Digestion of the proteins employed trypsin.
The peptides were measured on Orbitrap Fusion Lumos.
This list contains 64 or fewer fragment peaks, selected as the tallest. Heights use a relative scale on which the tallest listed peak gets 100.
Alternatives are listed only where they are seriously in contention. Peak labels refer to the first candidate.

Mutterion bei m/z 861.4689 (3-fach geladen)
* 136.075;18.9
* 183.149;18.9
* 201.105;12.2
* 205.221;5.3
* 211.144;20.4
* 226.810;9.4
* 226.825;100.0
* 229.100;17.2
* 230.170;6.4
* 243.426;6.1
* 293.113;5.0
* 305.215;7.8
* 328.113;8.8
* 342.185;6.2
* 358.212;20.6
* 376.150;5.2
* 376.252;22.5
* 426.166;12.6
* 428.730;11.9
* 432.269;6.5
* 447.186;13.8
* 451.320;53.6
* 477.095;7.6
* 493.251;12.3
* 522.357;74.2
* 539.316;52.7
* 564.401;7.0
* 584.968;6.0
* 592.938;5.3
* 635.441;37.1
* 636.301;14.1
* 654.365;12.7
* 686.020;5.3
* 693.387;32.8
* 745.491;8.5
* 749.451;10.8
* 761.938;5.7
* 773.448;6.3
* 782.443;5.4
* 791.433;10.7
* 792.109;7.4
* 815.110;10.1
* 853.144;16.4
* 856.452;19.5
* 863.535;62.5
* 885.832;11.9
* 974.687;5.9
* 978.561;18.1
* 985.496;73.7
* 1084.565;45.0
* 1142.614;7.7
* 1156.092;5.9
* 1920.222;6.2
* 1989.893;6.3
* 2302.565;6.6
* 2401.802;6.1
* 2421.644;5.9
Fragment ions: 522.357 is y2 | 985.496 is b6 | 863.535 is y5 | 451.320 is y1 | 539.316 is b2 | 1084.565 is b7 | 635.441 is y3 | 693.387 is b4 | 376.252 is b1 | 358.212 is PIF internal | 211.144 is PI internal | 856.452 is b5 | 183.149 is PI-CO internal | 136.075 is immonium Y | 978.561 is y6 | 229.100 is PM internal | 636.301 is PIFYD internal | 447.186 is PGYE internal | 426.166 is FYD internal | 201.105 is PM-CO internal | 749.451 is y4-NH3 | 305.215 is cleaved tag | 432.269 is y5^2 | 342.185 is PMI internal | 376.150 is YDP internal | 293.113 is YE internal
Peptide candidates:
* (+304.21)-AYPGYEVPIFYDPMIAK(+304.21) (high)
Molecular formula: C112[13C]14H186N20[15N]4O31S
Monoisotopic mass: 2581.3788 Da
Mass error: +2.4 ppm
Intensity explained: 67%